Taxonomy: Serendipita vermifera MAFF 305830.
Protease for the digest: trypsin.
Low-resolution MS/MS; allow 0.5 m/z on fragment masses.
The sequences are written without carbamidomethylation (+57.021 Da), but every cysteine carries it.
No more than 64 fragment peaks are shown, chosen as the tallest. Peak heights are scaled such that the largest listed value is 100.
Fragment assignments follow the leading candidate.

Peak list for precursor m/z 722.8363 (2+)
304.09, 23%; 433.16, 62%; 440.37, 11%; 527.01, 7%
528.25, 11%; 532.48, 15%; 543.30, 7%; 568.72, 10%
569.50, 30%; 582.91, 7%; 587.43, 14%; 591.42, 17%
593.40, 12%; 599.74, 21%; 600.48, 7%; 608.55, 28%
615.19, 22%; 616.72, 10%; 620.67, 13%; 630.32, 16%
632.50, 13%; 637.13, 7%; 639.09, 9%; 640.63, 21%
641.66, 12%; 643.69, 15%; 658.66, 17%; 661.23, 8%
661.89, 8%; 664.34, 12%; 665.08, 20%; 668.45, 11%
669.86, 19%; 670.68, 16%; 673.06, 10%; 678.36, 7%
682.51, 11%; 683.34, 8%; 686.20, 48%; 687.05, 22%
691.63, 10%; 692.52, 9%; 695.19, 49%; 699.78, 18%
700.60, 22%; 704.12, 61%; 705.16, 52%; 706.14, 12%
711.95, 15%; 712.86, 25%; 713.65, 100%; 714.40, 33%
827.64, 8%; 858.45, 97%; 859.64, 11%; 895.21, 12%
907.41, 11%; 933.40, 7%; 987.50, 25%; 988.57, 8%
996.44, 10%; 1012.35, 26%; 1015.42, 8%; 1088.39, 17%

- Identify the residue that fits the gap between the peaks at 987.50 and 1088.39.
  The gap equals 100.89 and corresponds to threonine (T), which has a residue mass of 101.05.

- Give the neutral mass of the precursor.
  Evaluating 2 × (m/z − 1.00728) gives 1443.658 Da.

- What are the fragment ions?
  713.65 is p-H2O^2 | 858.45 is y6 | 433.16 is y3 | 695.19 is y5 | 1012.35 is b8 | 987.50 is y7 | 304.09 is y2 | 1088.39 is y8 | 859.64 is y6 iso1 | 988.57 is y7 iso1 | 678.36 is y5-NH3

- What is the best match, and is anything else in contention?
  LDQTEYYVEER (very strong, 99%)